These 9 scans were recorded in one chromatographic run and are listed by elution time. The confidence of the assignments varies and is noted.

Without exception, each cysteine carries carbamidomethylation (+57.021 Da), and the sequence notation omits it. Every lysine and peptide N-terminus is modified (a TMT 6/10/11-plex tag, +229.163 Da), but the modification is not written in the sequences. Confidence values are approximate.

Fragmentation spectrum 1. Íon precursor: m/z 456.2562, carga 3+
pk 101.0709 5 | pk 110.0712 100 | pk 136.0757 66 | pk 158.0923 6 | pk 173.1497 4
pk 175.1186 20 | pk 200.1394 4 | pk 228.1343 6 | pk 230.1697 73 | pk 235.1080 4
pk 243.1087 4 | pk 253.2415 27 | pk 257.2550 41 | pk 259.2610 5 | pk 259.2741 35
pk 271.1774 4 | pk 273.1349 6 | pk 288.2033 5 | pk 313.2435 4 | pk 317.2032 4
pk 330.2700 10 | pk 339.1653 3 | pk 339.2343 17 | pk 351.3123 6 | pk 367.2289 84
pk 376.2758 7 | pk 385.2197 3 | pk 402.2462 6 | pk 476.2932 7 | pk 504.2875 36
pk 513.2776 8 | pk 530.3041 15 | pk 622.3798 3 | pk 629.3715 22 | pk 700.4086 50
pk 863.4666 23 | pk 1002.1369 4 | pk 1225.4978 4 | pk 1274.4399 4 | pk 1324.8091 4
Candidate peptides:
- HHYAVQNLR | high
Modifications: only the fixed ones | Observed mass: 1365.747 Da
Fragment matches: 175.12 = y1 | 288.20 = y2 | 402.25 = y3 | 530.30 = y4 | 629.37 = y5 | 700.41 = y6 | 863.47 = y7 | 367.23 = b1 | 504.29 = b2 | 158.09 = y1-NH3 | 271.18 = y2-NH3 | 385.22 = y3-NH3 | 513.28 = y4-NH3 | 339.23 = a1 | 476.29 = a2 | 200.14 = internal-VQ-CO | 228.13 = internal-VQ | 235.11 = internal-YA | 243.11 = internal-QN | 101.07 = imm(Q) | 110.07 = imm(H) | 136.08 = imm(Y) | 230.17 = tag ion

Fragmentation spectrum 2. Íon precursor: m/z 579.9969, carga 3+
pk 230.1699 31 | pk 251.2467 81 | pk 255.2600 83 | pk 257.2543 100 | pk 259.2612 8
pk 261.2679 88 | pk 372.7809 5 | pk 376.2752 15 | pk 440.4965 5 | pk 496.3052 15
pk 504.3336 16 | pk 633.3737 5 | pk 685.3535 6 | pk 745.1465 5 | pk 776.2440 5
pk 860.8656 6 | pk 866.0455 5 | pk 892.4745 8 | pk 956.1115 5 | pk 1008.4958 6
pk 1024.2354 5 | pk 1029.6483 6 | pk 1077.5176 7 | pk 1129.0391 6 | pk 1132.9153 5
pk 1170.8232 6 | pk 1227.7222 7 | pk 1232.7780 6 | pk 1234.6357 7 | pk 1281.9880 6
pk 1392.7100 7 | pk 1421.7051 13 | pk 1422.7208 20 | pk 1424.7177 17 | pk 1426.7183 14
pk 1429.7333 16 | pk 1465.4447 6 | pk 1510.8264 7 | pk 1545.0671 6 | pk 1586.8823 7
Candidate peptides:
- GSKDCVEGAK | fairly high
Modifications: only the fixed ones | Observed mass: 1736.969 Da
Fragment matches: 376.28 = y1 | 504.33 = y3 | 633.37 = y4 | 892.47 = y6 | 230.17 = tag ion

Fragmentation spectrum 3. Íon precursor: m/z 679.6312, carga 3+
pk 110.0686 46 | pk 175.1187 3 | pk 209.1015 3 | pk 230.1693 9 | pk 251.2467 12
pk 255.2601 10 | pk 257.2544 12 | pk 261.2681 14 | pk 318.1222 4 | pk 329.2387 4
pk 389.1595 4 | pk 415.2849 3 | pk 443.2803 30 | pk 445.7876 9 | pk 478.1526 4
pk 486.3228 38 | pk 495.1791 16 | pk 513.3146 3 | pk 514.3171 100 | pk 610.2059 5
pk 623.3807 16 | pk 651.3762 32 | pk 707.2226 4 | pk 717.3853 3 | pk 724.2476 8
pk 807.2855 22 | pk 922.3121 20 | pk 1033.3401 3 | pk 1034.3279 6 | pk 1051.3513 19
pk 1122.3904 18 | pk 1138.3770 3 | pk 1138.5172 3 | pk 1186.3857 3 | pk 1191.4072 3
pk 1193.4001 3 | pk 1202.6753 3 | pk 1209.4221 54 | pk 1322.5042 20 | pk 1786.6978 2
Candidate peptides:
- VNAHLSAEDM(+15.99)NDCCR | high
Modifications: oxidation on M10 | Observed mass: 2035.872 Da
Fragment matches: 175.12 = y1 | 495.18 = y3 | 610.21 = y4 | 724.25 = y5 | 1186.39 = y9 | 329.24 = b1 | 443.28 = b2 | 514.32 = b3 | 651.38 = b4 | 318.12 = y2-NH3 | 478.15 = y3-NH3 | 707.22 = y5-NH3 | 807.29 = y6-CH4SO | 922.31 = y7-CH4SO | 1051.35 = y8-CH4SO | 1122.39 = y9-CH4SO | 1209.42 = y10-CH4SO | 1322.50 = y11-CH4SO | 415.28 = a2 | 486.32 = a3 | 623.38 = a4 | 209.10 = internal-AH | 230.17 = tag ion

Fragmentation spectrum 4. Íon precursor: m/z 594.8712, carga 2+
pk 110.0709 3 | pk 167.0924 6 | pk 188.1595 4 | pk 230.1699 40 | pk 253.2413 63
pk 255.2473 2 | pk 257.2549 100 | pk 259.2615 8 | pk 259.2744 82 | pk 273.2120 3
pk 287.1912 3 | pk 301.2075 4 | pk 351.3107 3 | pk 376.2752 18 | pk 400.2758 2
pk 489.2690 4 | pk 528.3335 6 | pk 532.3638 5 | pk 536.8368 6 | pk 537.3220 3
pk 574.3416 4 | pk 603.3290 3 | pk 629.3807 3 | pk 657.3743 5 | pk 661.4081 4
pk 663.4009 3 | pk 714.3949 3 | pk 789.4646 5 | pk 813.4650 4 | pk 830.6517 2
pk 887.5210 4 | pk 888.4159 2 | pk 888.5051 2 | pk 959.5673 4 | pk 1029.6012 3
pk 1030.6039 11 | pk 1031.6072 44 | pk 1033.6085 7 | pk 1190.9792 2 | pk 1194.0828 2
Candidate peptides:
- GLQEGVK | fairly high
Modifications: only the fixed ones | Observed mass: 1187.728 Da
Fragment matches: 376.28 = y1 | 532.36 = y3 | 661.41 = y4 | 789.46 = y5 | 287.19 = b1 | 400.28 = b2 | 528.33 = b3 | 657.37 = b4 | 714.39 = b5 | 813.47 = b6 | 629.38 = a4 | 230.17 = tag ion

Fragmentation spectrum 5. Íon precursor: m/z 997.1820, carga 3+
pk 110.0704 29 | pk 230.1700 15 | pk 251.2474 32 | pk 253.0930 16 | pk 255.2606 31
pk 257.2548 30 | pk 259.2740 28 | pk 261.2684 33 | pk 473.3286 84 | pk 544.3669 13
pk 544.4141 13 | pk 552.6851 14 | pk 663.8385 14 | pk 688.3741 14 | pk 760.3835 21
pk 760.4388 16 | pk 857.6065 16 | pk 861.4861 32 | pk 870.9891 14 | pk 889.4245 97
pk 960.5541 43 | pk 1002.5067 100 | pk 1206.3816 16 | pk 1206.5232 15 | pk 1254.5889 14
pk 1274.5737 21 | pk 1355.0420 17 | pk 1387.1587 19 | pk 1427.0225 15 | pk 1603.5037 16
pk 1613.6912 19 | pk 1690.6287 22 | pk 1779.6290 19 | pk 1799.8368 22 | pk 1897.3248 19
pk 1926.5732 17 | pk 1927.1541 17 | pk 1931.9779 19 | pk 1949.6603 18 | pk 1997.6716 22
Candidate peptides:
- TNWEEIHDQYQGLSVVTDTAPK | fairly high
Modifications: only the fixed ones | Observed mass: 2988.524 Da
Fragment matches: 473.33 = y2 | 544.37 = y3 | 760.44 = y5 | 861.49 = y6 | 960.55 = y7 | 760.38 = b4 | 889.42 = b5 | 1002.51 = b6 | 1254.59 = b8 | 253.09 = internal-HD | 110.07 = imm(H) | 230.17 = tag ion

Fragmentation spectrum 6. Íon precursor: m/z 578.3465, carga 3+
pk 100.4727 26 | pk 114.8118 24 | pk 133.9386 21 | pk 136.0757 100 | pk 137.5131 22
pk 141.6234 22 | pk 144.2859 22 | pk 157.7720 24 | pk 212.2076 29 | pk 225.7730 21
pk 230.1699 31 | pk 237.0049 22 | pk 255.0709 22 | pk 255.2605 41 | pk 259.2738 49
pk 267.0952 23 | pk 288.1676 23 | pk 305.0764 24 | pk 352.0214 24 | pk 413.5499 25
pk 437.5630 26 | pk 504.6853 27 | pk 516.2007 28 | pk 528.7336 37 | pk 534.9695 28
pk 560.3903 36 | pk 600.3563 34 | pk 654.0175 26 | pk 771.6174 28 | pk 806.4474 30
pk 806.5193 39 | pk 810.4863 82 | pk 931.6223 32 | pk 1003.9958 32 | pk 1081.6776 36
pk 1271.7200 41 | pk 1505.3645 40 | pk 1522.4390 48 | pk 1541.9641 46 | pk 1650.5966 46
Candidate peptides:
- QIEPIYAELAK | fairly high
Modifications: only the fixed ones | Observed mass: 1732.018 Da
Fragment matches: 560.39 = y3 | 600.36 = b3 | 810.49 = b5 | 136.08 = imm(Y) | 230.17 = tag ion

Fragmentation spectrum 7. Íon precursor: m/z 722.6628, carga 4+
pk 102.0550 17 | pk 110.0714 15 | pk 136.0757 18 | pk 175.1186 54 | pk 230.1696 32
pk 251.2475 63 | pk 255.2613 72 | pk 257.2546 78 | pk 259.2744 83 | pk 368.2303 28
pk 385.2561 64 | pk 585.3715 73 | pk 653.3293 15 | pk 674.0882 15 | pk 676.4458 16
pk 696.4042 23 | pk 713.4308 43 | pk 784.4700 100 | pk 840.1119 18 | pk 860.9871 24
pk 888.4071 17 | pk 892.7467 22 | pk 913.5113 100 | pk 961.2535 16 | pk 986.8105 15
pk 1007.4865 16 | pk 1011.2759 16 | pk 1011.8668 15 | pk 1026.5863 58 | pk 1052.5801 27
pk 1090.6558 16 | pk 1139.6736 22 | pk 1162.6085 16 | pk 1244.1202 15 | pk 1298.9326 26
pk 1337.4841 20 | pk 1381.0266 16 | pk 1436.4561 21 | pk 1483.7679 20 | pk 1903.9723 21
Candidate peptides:
- LNEVKREEYELLEAQSIPLR | fairly high
Modifications: only the fixed ones | Observed mass: 2886.622 Da
Fragment matches: 175.12 = y1 | 385.26 = y3 | 585.37 = y5 | 713.43 = y6 | 784.47 = y7 | 913.51 = y8 | 1026.59 = y9 | 1139.67 = y10 | 1052.58 = b13 2+ | 368.23 = y3-NH3 | 696.40 = y6-NH3 | 102.06 = imm(E) | 136.08 = imm(Y) | 230.17 = tag ion

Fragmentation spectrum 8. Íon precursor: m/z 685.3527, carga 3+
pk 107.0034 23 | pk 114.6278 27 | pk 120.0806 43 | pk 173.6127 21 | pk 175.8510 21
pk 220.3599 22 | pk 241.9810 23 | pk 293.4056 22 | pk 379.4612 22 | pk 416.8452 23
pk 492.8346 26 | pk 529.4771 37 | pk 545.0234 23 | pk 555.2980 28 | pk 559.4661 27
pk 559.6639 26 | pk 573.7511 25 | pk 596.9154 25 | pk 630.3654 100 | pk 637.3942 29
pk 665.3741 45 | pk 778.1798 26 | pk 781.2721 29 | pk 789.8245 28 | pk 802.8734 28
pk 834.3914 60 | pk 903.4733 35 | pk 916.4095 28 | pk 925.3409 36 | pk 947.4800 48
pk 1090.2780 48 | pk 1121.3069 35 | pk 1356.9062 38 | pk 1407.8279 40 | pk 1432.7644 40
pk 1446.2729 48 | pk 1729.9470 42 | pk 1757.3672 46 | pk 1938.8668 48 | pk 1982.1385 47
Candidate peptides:
- SVVDFGCILNDTEVTR | low
Observed mass: 2053.036 Da
Fragment matches: 834.39 = y7 | 947.48 = y8 | 630.37 = b4 | 120.08 = imm(F)

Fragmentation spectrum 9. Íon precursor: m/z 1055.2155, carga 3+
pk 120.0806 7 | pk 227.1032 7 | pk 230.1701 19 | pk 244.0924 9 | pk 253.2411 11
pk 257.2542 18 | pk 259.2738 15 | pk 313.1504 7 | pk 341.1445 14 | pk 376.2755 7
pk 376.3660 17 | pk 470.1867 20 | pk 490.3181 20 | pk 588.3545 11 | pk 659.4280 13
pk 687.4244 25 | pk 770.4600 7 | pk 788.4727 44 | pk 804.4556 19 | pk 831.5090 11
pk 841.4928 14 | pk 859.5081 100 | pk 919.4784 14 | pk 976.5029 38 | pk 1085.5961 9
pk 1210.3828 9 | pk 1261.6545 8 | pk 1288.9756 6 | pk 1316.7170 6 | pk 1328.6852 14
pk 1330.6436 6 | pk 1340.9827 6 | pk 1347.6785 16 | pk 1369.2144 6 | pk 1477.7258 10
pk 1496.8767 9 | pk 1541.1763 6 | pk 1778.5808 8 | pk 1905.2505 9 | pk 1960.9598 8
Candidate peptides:
- ISTGVTAPENEVFIESGNLGDQWNK | high
Modifications: only the fixed ones | Observed mass: 3162.625 Da
Fragment matches: 376.28 = y1 | 490.32 = y2 | 804.46 = y4 | 919.48 = y5 | 976.50 = y6 | 1347.68 = y10 | 588.35 = b4 | 687.42 = b5 | 788.47 = b6 | 859.51 = b7 | 1085.60 = b9 | 1328.69 = b11 | 770.46 = b6-H2O | 841.49 = b7-H2O | 659.43 = a5 | 831.51 = a7 | 227.10 = internal-PE | 244.09 = internal-EN | 341.14 = internal-PEN | 470.19 = internal-PENE | 120.08 = imm(F) | 230.17 = tag ion

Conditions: This one is from Mytilus galloprovincialis. The sample: run type: fraction series; material: gills; mixed conditions: control, solvent control (acetone) and TDCPP 10 µg/L at 7 and 28 days; extract: high pH reversed-phase peptide fraction; fraction: fraction 4. Proteins were subjected to digestion with trypsin. The peptides were measured on LTQ Orbitrap Elite.